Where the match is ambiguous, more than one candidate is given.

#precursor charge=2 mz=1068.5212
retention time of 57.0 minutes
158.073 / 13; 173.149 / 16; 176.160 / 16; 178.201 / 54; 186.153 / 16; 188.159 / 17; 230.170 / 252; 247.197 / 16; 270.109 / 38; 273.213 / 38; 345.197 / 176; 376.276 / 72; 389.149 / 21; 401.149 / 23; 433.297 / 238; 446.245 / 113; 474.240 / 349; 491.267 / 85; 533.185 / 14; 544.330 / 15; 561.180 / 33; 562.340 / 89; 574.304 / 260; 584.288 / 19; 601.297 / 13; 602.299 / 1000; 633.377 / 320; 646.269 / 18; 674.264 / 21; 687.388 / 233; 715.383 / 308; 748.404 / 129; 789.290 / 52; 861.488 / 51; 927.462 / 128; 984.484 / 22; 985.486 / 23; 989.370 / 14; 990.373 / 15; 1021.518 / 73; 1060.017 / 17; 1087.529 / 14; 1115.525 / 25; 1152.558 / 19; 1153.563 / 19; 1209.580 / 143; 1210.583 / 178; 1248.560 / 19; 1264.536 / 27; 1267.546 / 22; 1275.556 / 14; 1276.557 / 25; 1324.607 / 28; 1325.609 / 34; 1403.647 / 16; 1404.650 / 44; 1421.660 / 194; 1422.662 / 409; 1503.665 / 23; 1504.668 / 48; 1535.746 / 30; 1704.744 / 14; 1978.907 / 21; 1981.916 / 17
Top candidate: [TMT6plex]-DEQIPDGMC[Carbamidomethyl]IDAEGK[TMT6plex] (0.99)
PTMs: a TMT 6/10/11-plex tag on the N-terminus, carbamidomethylation on C9 and a TMT 6/10/11-plex tag on K15
Elemental formula: C83[13C]8H148N20[15N]2O32S2
Precursor error: -0.1 ppm
Intensity explained: 81%
Cleavages seen: 14 of 14
From protein: Regucalcin (Rgn, Q64374)
Location: 199-213
Observed mass: 2135.028 Da
Fragment annotation:
376.28 → y1
433.30 → y2
562.34 → y3
633.38 → y4
748.40 → y5
861.49 → y6
1021.52 → y7
1152.56 → y8
1209.58 → y9
1324.61 → y10
1421.66 → y11
345.20 → b1
474.24 → b2
602.30 → b3
715.38 → b4
927.46 → b6
984.48 → b7
1115.53 → b8
1275.56 → b9
1503.67 → b11
544.33 → y3-H2O
1403.65 → y11-H2O
584.29 → b3-H2O
446.25 → a2
574.30 → a3
687.39 → a4
1087.53 → a8
1060.02 → precursor-NH3++
270.11 → int(PDG)
389.15 → int(C[Carbamidomethyl]ID)
401.15 → int(PDGM)
561.18 → int(PDGMC[Carbamidomethyl])
674.26 → int(PDGMC[Carbamidomethyl]I)
230.17 → cleaved tag
985.49 → b7 isotope
1153.56 → y8 isotope
1210.58 → y9 isotope
1325.61 → y10 isotope

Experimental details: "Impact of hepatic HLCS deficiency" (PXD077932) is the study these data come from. Sample species: Mus musculus. Conditions of this sample: run type: fraction series; material: liver; genotype: Hlcs floxed; time: 24 h fasted; tmt mix: eGFP-injected control and iCre-injected Hlcs liver knockout; fraction: 12. Peptides were produced with trypsin as the protease. Fragmentation by HCD; spectra measured on Orbitrap Fusion Lumos.